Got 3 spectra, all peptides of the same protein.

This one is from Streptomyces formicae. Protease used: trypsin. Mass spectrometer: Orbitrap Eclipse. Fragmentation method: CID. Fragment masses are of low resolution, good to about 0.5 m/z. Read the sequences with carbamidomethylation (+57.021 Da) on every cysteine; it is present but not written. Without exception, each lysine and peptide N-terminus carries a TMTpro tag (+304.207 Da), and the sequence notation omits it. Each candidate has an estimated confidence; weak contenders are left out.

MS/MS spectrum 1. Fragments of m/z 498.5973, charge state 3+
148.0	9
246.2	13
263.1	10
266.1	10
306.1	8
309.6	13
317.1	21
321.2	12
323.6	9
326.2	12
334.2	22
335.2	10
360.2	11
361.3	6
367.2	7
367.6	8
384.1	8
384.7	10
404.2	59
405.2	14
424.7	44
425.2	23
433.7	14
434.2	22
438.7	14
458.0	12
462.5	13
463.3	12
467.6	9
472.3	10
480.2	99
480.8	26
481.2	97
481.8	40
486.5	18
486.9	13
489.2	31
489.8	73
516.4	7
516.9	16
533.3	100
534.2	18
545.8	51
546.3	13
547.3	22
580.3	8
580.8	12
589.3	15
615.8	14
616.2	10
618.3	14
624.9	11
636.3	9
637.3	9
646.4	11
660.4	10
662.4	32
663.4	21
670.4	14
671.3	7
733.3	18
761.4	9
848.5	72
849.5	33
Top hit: EIADDLESAAR
Match confidence: 99%
Ions assigned: 246.2 = y2; 317.1 = y3; 323.6 = y6²⁺; 367.2 = b4²⁺; 404.2 = y4; 405.2 = y4+i; 424.7 = b5²⁺; 434.2 = b1; 438.7 = y8²⁺; 472.3 = b6-H2O²⁺; 516.4 = y5-NH3; 533.3 = y5; 534.2 = y5+i; 545.8 = b7²⁺; 547.3 = b2; 580.3 = b8-H2O²⁺; 589.3 = b8²⁺; 618.3 = b3; 624.9 = b9²⁺; 646.4 = y6; 660.4 = b10²⁺; 733.3 = b4; 761.4 = y7; 848.5 = b5; 849.5 = b5+i

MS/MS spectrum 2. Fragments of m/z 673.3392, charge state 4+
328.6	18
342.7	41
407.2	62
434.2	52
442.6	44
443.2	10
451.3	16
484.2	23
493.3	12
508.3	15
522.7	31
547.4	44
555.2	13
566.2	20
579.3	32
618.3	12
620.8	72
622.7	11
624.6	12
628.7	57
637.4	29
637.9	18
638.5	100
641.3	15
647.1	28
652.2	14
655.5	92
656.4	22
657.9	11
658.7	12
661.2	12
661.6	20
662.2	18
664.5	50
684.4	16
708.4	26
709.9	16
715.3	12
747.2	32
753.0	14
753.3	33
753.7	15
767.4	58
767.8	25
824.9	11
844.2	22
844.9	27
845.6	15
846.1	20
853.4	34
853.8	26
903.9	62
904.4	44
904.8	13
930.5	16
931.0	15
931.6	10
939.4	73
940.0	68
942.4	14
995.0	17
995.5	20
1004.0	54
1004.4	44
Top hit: EIHEATGDDRTPEQVAEGYLR
Match confidence: 99%
Ions assigned: 342.7 = b3²⁺; 407.2 = b4²⁺; 434.2 = b1; 451.3 = y3; 493.3 = b6²⁺; 508.3 = y4; 547.4 = b2; 579.3 = b8²⁺; 637.4 = y5; 684.4 = b3; 708.4 = y6; 709.9 = y12²⁺; 753.3 = y20³⁺; 767.4 = y13²⁺; 824.9 = y14²⁺; 853.4 = y15²⁺; 903.9 = y16²⁺; 939.4 = y17²⁺; 942.4 = b14²⁺; 1004.0 = y18²⁺

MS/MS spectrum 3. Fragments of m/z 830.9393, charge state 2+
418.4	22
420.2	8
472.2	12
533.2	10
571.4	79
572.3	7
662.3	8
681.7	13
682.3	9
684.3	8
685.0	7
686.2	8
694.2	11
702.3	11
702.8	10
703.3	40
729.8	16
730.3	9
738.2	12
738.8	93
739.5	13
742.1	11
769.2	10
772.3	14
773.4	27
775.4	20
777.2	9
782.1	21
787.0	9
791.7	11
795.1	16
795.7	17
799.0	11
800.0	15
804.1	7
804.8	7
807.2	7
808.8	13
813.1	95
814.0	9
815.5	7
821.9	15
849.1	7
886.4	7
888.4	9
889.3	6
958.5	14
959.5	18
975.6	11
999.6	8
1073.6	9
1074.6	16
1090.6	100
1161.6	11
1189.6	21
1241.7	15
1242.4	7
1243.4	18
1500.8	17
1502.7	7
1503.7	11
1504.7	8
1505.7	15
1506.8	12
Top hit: DELLAEDVPAER
Match confidence: 99%
Ions assigned: 420.2 = b1; 472.2 = y4; 571.4 = y5; 572.3 = y5+i; 662.3 = b3; 775.4 = b4; 815.5 = y7; 821.9 = precursor-H2O²⁺; 886.4 = y8; 975.6 = b6; 999.6 = y9; 1090.6 = b7; 1189.6 = b8; 1241.7 = y11

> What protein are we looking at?
5-oxoprolinase (KY5_1131c, A0A291Q354).

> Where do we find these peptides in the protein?
EIHEATGDDRTPEQVAEGYLR (410-430), EIADDLESAAR (520-530), DELLAEDVPAER (531-542).

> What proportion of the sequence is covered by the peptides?
4% of the sequence (44 out of 1228 residues).